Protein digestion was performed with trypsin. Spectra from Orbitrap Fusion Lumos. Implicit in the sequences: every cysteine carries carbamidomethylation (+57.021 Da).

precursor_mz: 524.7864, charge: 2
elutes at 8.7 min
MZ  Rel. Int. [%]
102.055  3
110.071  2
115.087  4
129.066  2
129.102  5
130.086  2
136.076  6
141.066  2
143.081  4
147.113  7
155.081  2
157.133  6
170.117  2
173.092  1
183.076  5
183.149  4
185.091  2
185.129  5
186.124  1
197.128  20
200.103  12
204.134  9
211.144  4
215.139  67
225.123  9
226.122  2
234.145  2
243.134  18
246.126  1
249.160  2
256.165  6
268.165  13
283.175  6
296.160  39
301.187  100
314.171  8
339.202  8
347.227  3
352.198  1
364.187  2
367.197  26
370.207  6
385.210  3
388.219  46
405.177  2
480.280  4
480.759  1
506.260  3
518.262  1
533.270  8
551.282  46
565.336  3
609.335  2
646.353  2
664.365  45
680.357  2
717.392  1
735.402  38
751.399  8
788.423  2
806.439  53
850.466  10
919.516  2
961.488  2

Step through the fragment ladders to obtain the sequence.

The 2+ precursor ion, m/z 524.7864, has neutral mass 1047.558 Da.

Stepping through the y ions from the C-terminus, beginning from water plus a proton (19.018):
y1 147.113: +128.095 = K
y2 204.134: +57.021 = G
y3 301.187: +97.053 = P
y4 388.219: +87.032 = S
y5 551.282: +163.063 = Y
y6 664.365: +113.083 = L/I
y7 735.402: +71.037 = A
y8 806.439: +71.037 = A
y9 919.516: +113.077 = L/I
Delta (MH+ - last y): 129.05 = E

The b series goes from the N-terminus, and its starting value is a proton (1.007):
b2 243.134: +242.127 = a gap that may be E + L/I, or K + N (this step gives no order)
b3 314.171: +71.037 = A
b4 385.210: +71.039 = A

Matched to ELAALYSPGK, 1047.560 Da calc. Telling L from I takes more than these masses.

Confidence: firm, 99%
Identified fragments: y3 = 301.187 | a2 = 215.139 | y8 = 806.439 | y5 = 551.282 | y4 = 388.219 | y6 = 664.365 | b3-H2O = 296.160 | y7 = 735.402 | b4-H2O = 367.197 | b2 = 243.134 | y2 = 204.134 | b2-H2O = 225.123 | y5-H2O = 533.270 | b3 = 314.171 | y1 = 147.113 | internal LAA = 256.165 | y3-H2O = 283.175 | internal LA-CO = 157.133 | Y immonium = 136.076 | y4-H2O = 370.207 | y1-H2O = 129.102 | internal LA = 185.129 | b5-H2O = 480.280 | internal AA = 143.081 | internal AA-CO = 115.087 | a1 = 102.055 | b4 = 385.210 | y6-H2O = 646.353 | y1-NH3 = 130.086 | y8-H2O = 788.423 | internal PG = 155.081 | internal SP = 185.091 | internal YSPG = 405.177 | internal LYS = 364.187 | y9 = 919.516 | y2-H2O = 186.124 | y7-H2O = 717.392